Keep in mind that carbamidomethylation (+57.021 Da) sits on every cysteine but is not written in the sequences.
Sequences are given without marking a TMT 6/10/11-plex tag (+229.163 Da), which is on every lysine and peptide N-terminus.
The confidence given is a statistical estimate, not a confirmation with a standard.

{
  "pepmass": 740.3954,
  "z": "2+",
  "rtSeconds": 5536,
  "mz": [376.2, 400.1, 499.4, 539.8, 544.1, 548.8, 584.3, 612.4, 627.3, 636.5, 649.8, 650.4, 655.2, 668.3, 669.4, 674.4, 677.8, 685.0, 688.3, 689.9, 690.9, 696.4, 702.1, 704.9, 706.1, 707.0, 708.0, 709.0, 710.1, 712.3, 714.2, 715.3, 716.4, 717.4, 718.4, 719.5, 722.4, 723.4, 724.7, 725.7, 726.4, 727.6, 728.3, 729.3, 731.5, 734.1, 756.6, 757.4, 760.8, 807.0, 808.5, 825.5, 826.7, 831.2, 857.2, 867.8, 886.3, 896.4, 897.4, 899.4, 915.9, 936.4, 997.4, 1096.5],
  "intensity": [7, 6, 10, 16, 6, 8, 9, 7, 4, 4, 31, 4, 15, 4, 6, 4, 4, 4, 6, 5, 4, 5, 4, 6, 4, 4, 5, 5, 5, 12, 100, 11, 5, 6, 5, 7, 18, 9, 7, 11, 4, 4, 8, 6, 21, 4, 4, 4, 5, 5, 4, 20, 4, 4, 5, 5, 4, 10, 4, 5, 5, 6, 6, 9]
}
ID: WQPAIATVDSY
Assignment confidence: confident, 99%
PTMs: only the fixed ones
Formula: C66[13C]4H103N14[15N]O20
Monoisotopic mass: 1478.7608 Da
Mass error: +10.4 ppm
Explained intensity: 21%
Bonds covered: 6 of 10
Source protein: Tenascin (TNC, P24821)
Location: 1819-1829
Species: Homo sapiens
Precursor neutral mass: 1478.776 Da
Termini: one end was not made by the enzyme
Residues whose order the peaks leave open: W1-Q2, P3-A4, D9-Y11
Annotation:
731.5	prec-H2O++
825.5	b(5)
655.2	y(6)
712.3	b(4)
896.4	b(6)
1096.5	b(8)
584.3	y(5)
997.4	b(7)
936.4	y(9)
826.7	b(5) isotope
897.4	b(6) isotope

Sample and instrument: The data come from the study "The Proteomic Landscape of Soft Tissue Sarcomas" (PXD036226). Organism: Homo sapiens. The sample: material: formalin-fixed paraffin-embedded tumour tissue; clinical group: soft tissue sarcoma; mixed: 10 sarcoma patient samples plus pooled reference; fraction: high-pH fraction 05. Enzyme used for proteolysis: trypsin. MS/MS on Orbitrap Fusion Lumos, fragmentation by CID. Fragment masses are of low resolution, good to about 0.5 m/z.